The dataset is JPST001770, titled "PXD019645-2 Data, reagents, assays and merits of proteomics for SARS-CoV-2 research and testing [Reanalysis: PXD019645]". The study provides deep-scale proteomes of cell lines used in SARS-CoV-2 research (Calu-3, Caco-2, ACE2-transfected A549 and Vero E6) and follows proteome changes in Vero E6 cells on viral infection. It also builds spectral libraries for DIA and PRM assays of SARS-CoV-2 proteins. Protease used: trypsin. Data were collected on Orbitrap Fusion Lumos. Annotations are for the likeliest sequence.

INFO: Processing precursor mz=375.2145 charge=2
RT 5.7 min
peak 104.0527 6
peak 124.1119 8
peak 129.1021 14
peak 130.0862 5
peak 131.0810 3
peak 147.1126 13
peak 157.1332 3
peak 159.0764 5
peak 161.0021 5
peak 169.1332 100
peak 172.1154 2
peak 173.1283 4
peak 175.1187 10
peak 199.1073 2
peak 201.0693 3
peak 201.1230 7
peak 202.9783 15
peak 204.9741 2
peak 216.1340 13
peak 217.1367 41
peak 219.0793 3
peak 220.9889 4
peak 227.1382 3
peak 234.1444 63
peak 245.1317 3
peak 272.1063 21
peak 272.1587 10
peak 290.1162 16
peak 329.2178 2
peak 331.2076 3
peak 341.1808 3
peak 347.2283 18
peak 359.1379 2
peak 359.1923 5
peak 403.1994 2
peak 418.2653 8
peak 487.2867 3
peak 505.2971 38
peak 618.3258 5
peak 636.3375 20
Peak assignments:
y1 +K 147.1126
y2 +S 234.1444
y3 +I 347.2283
y4 +A 418.2653
y5 +S 505.2971
y6 +M 636.3375
b2 +LM 245.1317
b4 +SA 403.1994
y1-H2O 129.1021
y1-NH3 130.0862
y2-H2O 216.1340
y3-H2O 329.2178
y4-NH3++ 201.1230
y5-H2O 487.2867
y6-H2O 618.3258
a2 217.1367
int SA-CO 131.0810
int SA 159.0764
int MS-H2O 201.0693
int MS 219.0793
int MSA-H2O 272.1063
int SAI 272.1587
int MSA 290.1162
int SAIS 359.1923
imm. M 104.0527
Potential peptides:
  LMSAISK (confident)
Elemental formula: C32H60N8O10S
Backbone bonds with an ion: 6 of 6
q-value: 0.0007
Stretches of unproven order: none